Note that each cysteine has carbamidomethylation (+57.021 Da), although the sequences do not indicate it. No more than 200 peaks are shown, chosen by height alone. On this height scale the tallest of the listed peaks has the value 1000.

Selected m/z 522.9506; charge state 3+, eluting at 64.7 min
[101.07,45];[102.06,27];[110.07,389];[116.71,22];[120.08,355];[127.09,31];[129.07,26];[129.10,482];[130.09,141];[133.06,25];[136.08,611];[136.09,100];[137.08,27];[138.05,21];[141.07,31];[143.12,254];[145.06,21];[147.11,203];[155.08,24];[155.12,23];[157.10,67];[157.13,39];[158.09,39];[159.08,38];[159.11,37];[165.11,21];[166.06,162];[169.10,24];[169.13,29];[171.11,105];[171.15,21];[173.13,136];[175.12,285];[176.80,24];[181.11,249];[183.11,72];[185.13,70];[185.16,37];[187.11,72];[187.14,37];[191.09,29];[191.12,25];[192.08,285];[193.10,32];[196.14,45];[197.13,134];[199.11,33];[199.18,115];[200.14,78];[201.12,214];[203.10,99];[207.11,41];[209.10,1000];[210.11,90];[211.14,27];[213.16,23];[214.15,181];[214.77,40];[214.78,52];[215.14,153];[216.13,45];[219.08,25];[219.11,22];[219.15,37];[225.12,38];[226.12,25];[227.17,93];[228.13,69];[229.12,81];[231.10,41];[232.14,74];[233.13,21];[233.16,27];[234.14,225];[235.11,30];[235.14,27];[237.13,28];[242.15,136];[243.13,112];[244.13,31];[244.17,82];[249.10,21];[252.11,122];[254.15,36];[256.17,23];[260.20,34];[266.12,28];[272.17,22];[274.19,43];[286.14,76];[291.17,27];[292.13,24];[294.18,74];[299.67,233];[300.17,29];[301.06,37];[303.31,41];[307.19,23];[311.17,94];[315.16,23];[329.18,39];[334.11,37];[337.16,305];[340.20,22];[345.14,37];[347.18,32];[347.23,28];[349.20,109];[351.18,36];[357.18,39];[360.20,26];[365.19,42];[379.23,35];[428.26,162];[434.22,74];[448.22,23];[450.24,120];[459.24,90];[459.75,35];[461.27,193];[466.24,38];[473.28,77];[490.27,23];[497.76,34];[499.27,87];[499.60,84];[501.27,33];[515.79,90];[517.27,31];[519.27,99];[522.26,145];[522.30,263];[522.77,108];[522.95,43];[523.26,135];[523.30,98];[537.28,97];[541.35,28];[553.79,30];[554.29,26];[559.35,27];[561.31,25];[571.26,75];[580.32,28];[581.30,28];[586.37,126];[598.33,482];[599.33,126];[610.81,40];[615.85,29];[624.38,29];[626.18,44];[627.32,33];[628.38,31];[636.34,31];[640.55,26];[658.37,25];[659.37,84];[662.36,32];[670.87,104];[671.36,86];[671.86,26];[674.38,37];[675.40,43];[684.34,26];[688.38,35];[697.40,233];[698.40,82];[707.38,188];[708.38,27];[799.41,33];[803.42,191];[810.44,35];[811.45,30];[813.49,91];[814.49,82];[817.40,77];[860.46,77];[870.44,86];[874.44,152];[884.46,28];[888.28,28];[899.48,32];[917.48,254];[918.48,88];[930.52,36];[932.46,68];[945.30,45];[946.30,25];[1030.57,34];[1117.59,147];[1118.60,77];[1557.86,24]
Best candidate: AHQLSLGYVHNLSK [medium]; or AHQISLGYVHNLSK [very low]
Mass alone cannot separate the I and L versions.
Fragment assignments for the leading candidate:
  147.11 y1
  234.14 y2
  347.23 y3
  461.27 y4
  598.33 y5
  299.67 y5++
  697.40 y6
  349.20 y6++
  860.46 y7
  917.48 y8
  459.24 y8++
  1030.57 y9
  515.79 y9++
  1117.59 y10
  615.85 y11++
  499.27 y13+++
  209.10 b2
  337.16 b3
  450.24 b4
  537.28 b5
  707.38 b7
  870.44 b8
  553.79 b10++
  610.81 b11++
  129.10 y1-H2O
  130.09 y1-NH3
  216.13 y2-H2O
  165.11 y3-H2O++
  580.32 y5-H2O
  581.30 y5-NH3
  340.20 y6-H2O++
  899.48 y8-H2O
  670.87 y12-H2O++
  191.09 b2-H2O
  519.27 b5-H2O
  181.11 a2
  517.27 p-NH3+++
  522.95 p+++
  143.12 internal LG-CO
  171.11 internal LG
  173.13 internal LS-CO
  183.11 internal LS-H2O
  200.14 internal NL-CO
  201.12 internal LS
  214.15 internal QL-CO
  228.13 internal NL
  237.13 internal VH
  242.15 internal QL
  252.11 internal HN
  266.12 internal HQ
  311.17 internal QLS-H2O
  315.16 internal NLS
  329.18 internal QLS
  351.18 internal VHN
  365.19 internal HNL
  466.24 internal HQLS
  101.07 immonium Q
  110.07 immonium H
  136.08 immonium Y
  137.08 immonium Y iso1
  210.11 b2 iso1
  300.17 y5++ iso1
  459.75 y8++ iso1
  499.60 y13+++ iso1
  554.29 b10++ iso1
  599.33 y5 iso1
  671.36 y12-H2O++ iso1
  671.86 y12-H2O++ iso2
  698.40 y6 iso1
  708.38 b7 iso1
  918.48 y8 iso1
  1118.60 y10 iso1
Another precursor seems to contribute: IEEDLLGTR/2 at m/z 523.28, with y1 175.12, b2 243.13, y5 559.35, y6 674.38, y7 803.42, y8 932.46

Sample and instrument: The proteins had been digested by trypsin. Data acquired on Q Exactive HF.